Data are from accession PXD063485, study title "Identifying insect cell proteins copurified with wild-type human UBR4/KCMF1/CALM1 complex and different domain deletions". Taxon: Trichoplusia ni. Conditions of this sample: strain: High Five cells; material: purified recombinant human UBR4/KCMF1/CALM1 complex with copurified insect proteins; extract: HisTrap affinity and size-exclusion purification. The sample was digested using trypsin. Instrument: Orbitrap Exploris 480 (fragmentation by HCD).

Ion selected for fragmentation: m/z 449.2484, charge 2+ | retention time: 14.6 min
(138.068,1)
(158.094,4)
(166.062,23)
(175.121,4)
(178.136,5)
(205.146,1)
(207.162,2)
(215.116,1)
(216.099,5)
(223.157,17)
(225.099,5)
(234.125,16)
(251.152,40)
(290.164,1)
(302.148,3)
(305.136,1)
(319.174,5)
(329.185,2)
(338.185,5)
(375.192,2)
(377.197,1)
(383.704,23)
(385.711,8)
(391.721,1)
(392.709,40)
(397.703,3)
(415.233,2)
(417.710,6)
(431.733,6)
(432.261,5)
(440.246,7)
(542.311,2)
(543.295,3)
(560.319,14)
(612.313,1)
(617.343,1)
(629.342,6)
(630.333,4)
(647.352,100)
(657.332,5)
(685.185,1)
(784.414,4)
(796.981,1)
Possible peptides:
1. LHSQLSGR, confident
Modifications: none
Elemental formula: C37H64N14O12
Calculated monoisotopic mass: 896.4828 Da
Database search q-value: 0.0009
Species: Trichoplusia ni
Marked peaks:
- 175.121: y1
- 319.174: y3
- 432.261: y4
- 560.319: y5
- 647.352: y6
- 784.414: y7
- 392.709: y7++
- 251.152: b2
- 338.185: b3
- 158.094: y1-NH3
- 215.116: y2-NH3
- 302.148: y3-NH3
- 415.233: y4-NH3
- 542.311: y5-H2O
- 543.295: y5-NH3
- 629.342: y6-H2O
- 383.704: y7-H2O++
- 223.157: a2
- 440.246: precursor-H2O++
- 216.099: internal SQ
- 225.099: internal HS
- 329.185: internal SQL